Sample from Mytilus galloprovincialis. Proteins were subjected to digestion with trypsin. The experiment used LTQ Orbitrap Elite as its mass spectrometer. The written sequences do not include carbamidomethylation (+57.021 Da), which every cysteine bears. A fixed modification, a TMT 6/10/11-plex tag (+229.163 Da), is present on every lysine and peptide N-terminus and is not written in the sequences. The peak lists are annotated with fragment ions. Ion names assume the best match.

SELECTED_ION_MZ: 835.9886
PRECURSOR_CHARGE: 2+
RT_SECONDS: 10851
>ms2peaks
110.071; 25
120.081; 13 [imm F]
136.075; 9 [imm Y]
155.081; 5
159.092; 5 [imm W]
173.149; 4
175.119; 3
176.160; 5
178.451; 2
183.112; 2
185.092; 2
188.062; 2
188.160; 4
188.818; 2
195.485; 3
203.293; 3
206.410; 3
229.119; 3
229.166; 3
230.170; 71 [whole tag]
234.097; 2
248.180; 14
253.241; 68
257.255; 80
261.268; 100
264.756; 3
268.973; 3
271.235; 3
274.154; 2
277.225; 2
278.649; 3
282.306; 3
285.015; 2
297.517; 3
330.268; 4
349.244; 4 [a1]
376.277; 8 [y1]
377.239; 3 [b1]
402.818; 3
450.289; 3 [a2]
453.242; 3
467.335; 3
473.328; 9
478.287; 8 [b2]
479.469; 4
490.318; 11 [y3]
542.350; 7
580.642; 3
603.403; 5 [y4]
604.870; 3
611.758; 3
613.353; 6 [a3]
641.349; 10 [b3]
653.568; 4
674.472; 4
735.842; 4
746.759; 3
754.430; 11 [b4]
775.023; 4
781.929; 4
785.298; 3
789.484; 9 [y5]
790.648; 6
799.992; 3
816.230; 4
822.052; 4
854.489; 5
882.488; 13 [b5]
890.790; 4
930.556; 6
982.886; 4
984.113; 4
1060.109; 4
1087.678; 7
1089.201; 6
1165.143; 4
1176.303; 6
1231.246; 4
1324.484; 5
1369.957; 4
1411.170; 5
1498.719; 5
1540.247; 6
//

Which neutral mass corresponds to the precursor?
Neutral mass = 2 × (m/z − 1.00728) = 1669.963 Da.

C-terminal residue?
Lysine, i.e. K.

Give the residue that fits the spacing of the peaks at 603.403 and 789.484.
Measured gap 186.081 versus residue mass 186.079: a match to tryptophan (W).

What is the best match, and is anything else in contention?
FTYIQWIGGK
ID confidence: 99%

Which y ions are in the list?
y1, y3, y4 and y5.

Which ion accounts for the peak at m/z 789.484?
m/z 789.484 is y5: the last 5 residues (WIGGK), charge 1+.

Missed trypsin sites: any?
No, none.

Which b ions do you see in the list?
b1, b2, b3, b4 and b5.